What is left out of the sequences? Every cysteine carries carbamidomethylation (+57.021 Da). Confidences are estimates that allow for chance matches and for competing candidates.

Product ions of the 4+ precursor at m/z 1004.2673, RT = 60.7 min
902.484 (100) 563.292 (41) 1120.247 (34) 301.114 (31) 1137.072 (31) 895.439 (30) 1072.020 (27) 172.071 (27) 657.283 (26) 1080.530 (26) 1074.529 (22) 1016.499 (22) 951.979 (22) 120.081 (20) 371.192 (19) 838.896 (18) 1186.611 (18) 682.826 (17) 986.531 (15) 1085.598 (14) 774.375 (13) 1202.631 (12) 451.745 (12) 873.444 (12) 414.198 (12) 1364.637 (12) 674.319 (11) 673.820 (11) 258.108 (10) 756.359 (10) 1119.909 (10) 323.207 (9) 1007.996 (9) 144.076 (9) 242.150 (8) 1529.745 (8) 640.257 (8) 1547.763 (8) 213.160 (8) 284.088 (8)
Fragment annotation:
563.292	y5+
902.484	y8+
451.745	y8++
1074.529	y10+
1202.631	y11+
774.375	y14++
838.896	y15++
895.439	y16++
951.979	y17++
1016.499	y18++
1080.530	y19++
1137.072	y20++
1186.611	y21++
1119.909	y30+++
172.071	b1+
301.114	b2+
414.198	b3+
657.283	b5+
1007.996	y18-NH3++
1072.020	y19-NH3++
284.088	b2-NH3+
640.257	b5-NH3+
1364.637	b12-H2O+
682.826	b12-H2O++
756.359	b13-H2O++
144.076	a1+
213.160	internal-LV
242.150	internal-LQ
258.108	internal-QE
323.207	internal-PPK
371.192	internal-LQE
120.081	imm. F
1120.247	y30+++ 13C
Ranking:
1. [+43.0058]-QELNEPPKQSTSFLVLQEILESEEKGDPNKPSGFR 90%
PTMs: carbamylation on the N-terminus
Calculated mass: 4013.0018 Da
Mass error: +9.5 ppm
Explained intensity: 89%
Protein match: PDZ and LIM domain protein 1 (PDLIM1, O00151)
Species: Homo sapiens
Measured neutral mass: 4013.040 Da

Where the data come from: Species of origin: Homo sapiens. Sample conditions: clinical group: histologically normal; time: fetal; material: heart; extract: basic reversed-phase peptide fractionation; method: basic reversed-phase fractionation, LTQ Orbitrap Elite; fraction: 10. Digestion was done with trypsin. Fragmented using HCD.